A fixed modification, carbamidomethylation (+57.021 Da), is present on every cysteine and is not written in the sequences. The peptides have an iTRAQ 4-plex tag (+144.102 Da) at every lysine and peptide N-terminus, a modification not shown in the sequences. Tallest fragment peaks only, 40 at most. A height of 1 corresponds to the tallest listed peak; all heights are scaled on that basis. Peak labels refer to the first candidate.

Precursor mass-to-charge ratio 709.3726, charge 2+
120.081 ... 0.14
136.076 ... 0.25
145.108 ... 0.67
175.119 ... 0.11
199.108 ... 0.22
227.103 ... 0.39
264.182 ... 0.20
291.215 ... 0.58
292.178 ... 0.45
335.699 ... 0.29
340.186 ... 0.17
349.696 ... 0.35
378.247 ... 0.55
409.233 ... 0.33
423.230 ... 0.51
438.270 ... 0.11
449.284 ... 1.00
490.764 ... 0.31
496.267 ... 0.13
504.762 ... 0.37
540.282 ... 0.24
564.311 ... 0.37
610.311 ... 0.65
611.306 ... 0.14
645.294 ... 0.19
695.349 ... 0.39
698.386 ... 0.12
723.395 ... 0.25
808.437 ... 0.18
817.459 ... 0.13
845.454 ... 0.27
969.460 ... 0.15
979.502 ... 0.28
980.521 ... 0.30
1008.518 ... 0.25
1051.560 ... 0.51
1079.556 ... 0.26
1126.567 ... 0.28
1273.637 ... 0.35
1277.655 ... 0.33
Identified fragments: 291.215 is y1 +K, 378.247 is y2 +S, 449.284 is y3 +A, 564.311 is y4 +D, 695.349 is y5 +M, 808.437 is y6 +L, 979.502 is y8 +GN, 1126.567 is y9 +F, 292.178 is b1 +F, 496.267 is b3 +FG, 610.311 is b4 +N, 723.395 is b5 +L, 969.460 is b7 +MD, 264.182 is a1, 120.081 is imm. F, 145.108 is tag ion
Match: FFGNLMDASK - 99%
Share of listed intensity explained: 49%
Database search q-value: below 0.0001
Source protein: Phosphoglucomutase-1 (Pgm1, Q9D0F9)
Position in protein: 361-370
Precursor neutral mass: 1416.731 Da

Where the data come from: The biological material was derived from Mus musculus. Conditions of this sample: material: sperm; itraq mix: Cmtm4 knockout and wild type. The digestion used trypsin. Data were collected on Q Exactive.